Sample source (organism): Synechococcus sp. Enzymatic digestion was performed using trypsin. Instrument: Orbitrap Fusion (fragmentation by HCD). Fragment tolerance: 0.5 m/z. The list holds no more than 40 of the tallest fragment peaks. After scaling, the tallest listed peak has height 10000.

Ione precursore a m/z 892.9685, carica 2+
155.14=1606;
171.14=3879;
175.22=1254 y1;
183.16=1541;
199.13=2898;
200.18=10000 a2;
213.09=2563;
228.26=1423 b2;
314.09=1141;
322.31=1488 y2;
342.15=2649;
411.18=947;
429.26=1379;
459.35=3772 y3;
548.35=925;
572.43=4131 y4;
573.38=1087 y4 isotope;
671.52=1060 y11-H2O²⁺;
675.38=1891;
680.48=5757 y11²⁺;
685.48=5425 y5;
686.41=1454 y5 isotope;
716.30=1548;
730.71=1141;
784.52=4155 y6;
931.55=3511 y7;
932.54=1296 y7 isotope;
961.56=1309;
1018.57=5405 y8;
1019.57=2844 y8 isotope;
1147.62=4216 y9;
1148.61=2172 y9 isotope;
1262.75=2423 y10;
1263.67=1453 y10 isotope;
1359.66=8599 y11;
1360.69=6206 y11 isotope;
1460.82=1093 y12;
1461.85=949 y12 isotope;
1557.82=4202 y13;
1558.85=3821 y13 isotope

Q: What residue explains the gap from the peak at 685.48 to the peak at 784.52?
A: A difference of 99.04 is observed; it matches valine (V), residue mass 99.07.

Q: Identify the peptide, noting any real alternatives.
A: NIPTPDESFVIIHFR
Conf.: 0.99